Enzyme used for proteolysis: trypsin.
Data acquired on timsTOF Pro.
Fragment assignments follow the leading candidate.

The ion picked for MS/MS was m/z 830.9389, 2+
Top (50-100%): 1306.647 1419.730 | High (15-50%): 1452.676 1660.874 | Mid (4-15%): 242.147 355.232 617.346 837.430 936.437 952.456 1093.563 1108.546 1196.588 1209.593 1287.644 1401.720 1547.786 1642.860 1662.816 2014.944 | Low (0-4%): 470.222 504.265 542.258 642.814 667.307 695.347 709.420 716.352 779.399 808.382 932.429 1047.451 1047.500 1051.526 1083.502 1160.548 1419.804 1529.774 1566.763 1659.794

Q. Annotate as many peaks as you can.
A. 504.265 -> y4+, 617.346 -> y5+, 837.430 -> y7+, 952.456 -> y8+, 1051.526 -> y9+, 1108.546 -> y10+, 1209.593 -> y11+, 1306.647 -> y12+, 1419.730 -> y13+, 1547.786 -> y14+, 242.147 -> b2+, 355.232 -> b3+, 709.420 -> b7+, 1401.720 -> y13-H2O+, 1529.774 -> y14-H2O+, 1660.874 -> prec+, 470.222 -> int PTGVD

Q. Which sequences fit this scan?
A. IQLPTGVDGYLEDLK
ID confidence: confident, 99%
Apparently also in the isolation window: EHLGEEIQFLSEID (2+), giving 808.382 -> b7+, 936.437 -> b8+, 1083.502 -> b9+, 1196.588 -> b10+